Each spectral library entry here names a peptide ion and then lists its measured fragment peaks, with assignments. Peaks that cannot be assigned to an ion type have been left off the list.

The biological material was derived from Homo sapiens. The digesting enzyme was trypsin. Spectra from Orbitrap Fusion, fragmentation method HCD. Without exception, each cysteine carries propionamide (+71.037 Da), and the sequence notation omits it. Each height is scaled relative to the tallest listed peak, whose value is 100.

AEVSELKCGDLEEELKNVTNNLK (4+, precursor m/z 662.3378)
183.113;4 [internal-VT-H2O] 187.108;7 [internal-VS]
189.088;7 [internal-SE-CO] 201.088;100 [b(2)]
201.125;11 [internal-VT] 215.140;7 [internal-EL-CO]
217.083;20 [internal-SE] 229.095;3 [internal-NN]
229.120;2 [internal-EV] 241.082;5 [internal-EE-H2O]
242.187;19 [y(2)-H2O] 243.135;5 [internal-EL]
259.093;7 [internal-EE] 260.198;8 [y(2)]
298.141;14 [internal-EVS-H2O] 300.157;11 [b(3)]
316.152;7 [internal-EVS] 330.169;4 [internal-SEL]
347.103;11 [internal-CGD] 356.230;4 [y(3)-H2O]
357.217;3 [y(3)-NH3] 374.241;5 [y(3)]
429.238;4 [internal-VSEL] 471.255;3 [y(4)-NH3]
488.288;10 [y(4)] 589.330;19 [y(5)]
651.355;4 [y(11)++] 673.348;5 [y(17)+++]
688.397;6 [y(6)] 783.068;7 [y(20)+++]
783.398;16 [y(20)+++ isotope] 785.423;5 [y(7)-NH3]
802.444;28 [y(7)] 816.092;5 [y(21)+++]
816.421;12 [y(21)+++ isotope] 930.539;14 [y(8)]
945.472;9 [y(16)++] 945.970;15 [y(16)++ isotope]
1009.515;7 [y(17)++] 1010.015;14 [y(17)++ isotope]
1043.615;6 [y(9)] 1066.053;5 [y(18)++]
Probability: 0.99

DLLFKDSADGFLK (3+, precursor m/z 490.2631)
120.081;47 [imm F] 129.103;50 [y(1)-H2O]
130.087;10 [y(1)-NH3] 147.113;13 [y(1)]
201.124;100 [a(2)] 229.119;19 [b(2)]
233.165;16 [internal-LF-CO] 260.198;6 [y(2)]
261.161;5 [internal-LF] 320.123;5 [internal-DGF]
464.290;8 [y(4)] 579.312;6 [y(5)]
650.341;5 [y(6)] 737.384;8 [y(7)]
852.409;16 [y(8)] 980.500;6 [y(9)]
Probability: 0.99